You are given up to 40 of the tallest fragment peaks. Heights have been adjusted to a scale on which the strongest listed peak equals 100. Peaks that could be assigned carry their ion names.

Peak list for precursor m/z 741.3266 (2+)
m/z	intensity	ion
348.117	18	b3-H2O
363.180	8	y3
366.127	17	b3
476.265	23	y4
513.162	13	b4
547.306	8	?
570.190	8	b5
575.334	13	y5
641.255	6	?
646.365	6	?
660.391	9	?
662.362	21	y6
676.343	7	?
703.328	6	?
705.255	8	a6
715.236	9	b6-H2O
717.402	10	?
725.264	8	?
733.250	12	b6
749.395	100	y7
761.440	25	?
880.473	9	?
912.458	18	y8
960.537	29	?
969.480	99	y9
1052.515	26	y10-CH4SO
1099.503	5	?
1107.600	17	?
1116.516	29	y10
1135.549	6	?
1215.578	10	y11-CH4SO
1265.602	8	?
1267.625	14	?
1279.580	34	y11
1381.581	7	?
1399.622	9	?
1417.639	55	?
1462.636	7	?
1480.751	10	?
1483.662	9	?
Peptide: DSYM[+15.9949]GYSSVLGMR, 0.99
PTMs: oxidation on M4
Elemental formula: C62H96N16O22S2
Calculated mass: 1480.6327 Da
Mass error: +4.0 ppm
Explained intensity: 63%
Bonds covered: 9 of 12
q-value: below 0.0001
Neutral mass: 1480.639 Da
Residues whose order the peaks leave open: D1-S2, G11-R13

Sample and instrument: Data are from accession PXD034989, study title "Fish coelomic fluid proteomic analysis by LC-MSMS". The digest was prepared with trypsin. Note that the instrument was timsTOF Pro.